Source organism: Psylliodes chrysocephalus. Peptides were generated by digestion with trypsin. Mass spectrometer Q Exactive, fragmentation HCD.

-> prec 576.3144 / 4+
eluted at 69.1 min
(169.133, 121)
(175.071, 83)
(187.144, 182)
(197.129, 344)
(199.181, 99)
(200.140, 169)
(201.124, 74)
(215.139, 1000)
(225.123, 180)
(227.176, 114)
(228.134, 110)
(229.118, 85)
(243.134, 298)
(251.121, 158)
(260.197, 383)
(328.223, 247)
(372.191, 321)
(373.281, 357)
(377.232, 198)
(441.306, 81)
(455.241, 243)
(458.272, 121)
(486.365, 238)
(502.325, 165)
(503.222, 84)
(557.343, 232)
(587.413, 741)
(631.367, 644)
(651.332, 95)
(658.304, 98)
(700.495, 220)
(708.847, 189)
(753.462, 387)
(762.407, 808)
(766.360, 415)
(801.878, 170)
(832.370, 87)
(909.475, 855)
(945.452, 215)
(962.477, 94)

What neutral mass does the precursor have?
Result 2301.228 Da; calc: (m/z − 1.00728) × 4.

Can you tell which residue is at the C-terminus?
Lysine, symbol K.

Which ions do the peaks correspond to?
y2 = 260.197; y3 = 373.281; y3++ = 187.144; y4 = 486.365; y5 = 587.413; y6 = 700.495; b8 = 832.370; b9 = 945.452; b12++ = 651.332; b13++ = 708.847; b14++ = 766.360; b15++ = 801.878; a2 = 175.071; internal LTI = 328.223; internal LTIL = 441.306

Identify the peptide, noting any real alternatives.
DSGLKDDTIKVEDDALTILIK (99%)
Looks chimeric with: ELFMEELLK [z=2] - b2 = 243.134; y4 = 502.325; y5 = 631.367; y6 = 762.407; y7 = 909.475